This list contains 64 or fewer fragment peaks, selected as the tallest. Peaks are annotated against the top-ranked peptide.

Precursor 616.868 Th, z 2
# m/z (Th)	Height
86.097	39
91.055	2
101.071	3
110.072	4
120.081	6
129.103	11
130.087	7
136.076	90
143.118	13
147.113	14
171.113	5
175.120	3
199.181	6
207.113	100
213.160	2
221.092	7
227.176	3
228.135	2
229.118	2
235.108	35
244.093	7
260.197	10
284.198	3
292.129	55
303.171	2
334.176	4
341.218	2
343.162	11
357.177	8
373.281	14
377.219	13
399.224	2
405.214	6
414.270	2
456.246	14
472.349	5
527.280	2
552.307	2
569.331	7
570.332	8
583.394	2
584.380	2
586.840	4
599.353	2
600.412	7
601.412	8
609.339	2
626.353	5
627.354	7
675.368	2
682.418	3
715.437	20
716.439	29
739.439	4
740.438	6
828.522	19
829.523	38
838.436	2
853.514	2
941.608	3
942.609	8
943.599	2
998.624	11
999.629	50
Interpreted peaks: 147.11 y1 +K, 260.20 y2 +L, 373.28 y3 +L, 472.35 y4 +V, 600.41 y5 +Q, 715.44 y6 +D, 828.52 y7 +I, 941.61 y8 +L, 998.62 y9 +G, 235.11 b2 +AY, 292.13 b3 +G, 405.21 b4 +L, 129.10 y1-H2O, 130.09 y1-NH3, 207.11 a2, 377.22 a4, 143.12 int(GL-CO), 171.11 int(GL), 199.18 int(LI-CO), 213.16 int(VL), 221.09 int(YG), 227.18 int(LI), 228.14 int(QV), 229.12 int(ID), 244.09 int(DQ), 284.20 int(GLI), 334.18 int(YGL), 341.22 int(QVL), 343.16 int(DQV), 357.18 int(IDQ), 399.22 int(GLID), 456.25 int(IDQV), 86.10 imm L/I, 101.07 imm Q, 136.08 imm Y
Assignment: AYGLIDQVLLK
Est. probability: 99%
Modified residues: none; Elemental formula: C58H97N13O16; Calculated mass: 1231.7176 Da; Explained intensity: 72%; Backbone bonds with an ion: 9 of 10; Measured neutral mass: 1231.721 Da; Order not fixed by the main ion series: A1-Y2

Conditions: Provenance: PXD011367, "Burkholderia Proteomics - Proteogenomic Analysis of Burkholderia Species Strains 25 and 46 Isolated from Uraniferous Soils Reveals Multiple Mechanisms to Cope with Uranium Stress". The origin of the sample is Burkholderia sp. H5.7(2011). Enzyme: trypsin. The mass spectrometer was Q Exactive.